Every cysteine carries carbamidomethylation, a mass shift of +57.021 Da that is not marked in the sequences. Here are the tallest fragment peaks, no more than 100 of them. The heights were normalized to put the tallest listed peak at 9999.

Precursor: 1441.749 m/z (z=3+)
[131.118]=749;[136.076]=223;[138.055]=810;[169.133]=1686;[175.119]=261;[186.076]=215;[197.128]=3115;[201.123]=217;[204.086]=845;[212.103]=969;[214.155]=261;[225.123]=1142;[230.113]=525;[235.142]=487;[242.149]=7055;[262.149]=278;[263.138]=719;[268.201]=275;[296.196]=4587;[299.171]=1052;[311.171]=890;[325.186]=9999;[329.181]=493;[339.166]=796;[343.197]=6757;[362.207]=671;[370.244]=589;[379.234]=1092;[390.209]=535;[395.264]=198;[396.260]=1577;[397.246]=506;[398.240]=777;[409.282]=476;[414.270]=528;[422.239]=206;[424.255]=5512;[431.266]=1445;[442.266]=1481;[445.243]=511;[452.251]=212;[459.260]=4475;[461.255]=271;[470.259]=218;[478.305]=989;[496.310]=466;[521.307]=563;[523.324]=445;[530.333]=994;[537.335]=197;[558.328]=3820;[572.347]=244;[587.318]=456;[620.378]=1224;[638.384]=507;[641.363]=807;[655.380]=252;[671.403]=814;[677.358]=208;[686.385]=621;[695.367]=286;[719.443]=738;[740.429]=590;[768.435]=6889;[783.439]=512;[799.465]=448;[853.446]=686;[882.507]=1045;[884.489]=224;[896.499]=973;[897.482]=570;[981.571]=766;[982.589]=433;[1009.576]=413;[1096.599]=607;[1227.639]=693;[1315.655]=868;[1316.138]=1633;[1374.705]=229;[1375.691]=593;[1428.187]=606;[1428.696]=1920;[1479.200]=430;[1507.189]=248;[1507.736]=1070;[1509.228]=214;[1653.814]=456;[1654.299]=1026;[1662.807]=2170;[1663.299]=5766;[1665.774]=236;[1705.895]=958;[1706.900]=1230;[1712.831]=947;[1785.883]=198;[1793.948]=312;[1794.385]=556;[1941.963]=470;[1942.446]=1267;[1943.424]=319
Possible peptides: {"IQTVPVVYVPTLGTPQPGFFNSTSSPPHFMSLQPPLAQSR": "90%"}
Modifications: none | Bonds covered: 18 of 39 | Protein match: Nuclear pore membrane glycoprotein 210-like (NUP210L, Q5VU65) | Residues: 1839-1878 | Protein's organism: Homo sapiens | Measured neutral mass: 4322.225 Da | Residues whose order the peaks leave open: I1-Q2, P5-V6, V7-V9, P10-T14, P15-Q16, P17-S25, P26-H28, P34-L36
Peak identities: 325.186 [b3-H2O], 242.149 [b2], 768.435 [y7], 343.197 [b3], 1663.299 [y31++ isotope], 424.255 [b4-H2O], 296.196 [internal VPV], 459.260 [internal PVVY], 558.328 [internal PVVYV], 197.128 [internal VP], 1662.807 [y31++], 1428.696 [y26++ isotope], 169.133 [internal VP-CO], 442.266 [b4], 1706.900 [y15 isotope], 620.378 [b6-H2O], 225.123 [b2-NH3], 379.234 [internal PPLA], 882.507 [b8-H2O], 1654.299 [y31-NH3++], 896.499 [y8], 212.103 [internal QT-H2O], 1705.895 [y15], 311.171 [internal QTV-H2O], 1315.655 [y24++], 981.571 [b9-H2O], 719.443 [b7-H2O], 263.138 [internal VY], 1227.639 [y11], 853.446 [y15++], 362.207 [internal VVY], 1096.599 [y10], 1428.187 [y26++], 521.307 [b5-H2O], 390.209 [y3], 414.270 [a4], 230.113 [internal QT], 638.384 [b6], 397.246 [internal TVPV], 329.181 [internal QTV], 235.142 [internal VY-CO], 1653.814 [y31-H2O++], 1009.576 [y9], 262.149 [y2], 461.255 [y4], 175.119 [y1], 214.155 [a2], 655.380 [internal PVVYVP], 1374.705 [y12], 136.076 [immonium Y], 470.259 [internal PTLGT], 201.123 [internal TV], 395.264 [internal VPVV]

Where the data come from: Derived from Homo sapiens. Experimental condition: material: ejaculated spermatozoa. The peptides come from proteins digested with trypsin. The experiment used HCD for fragmentation.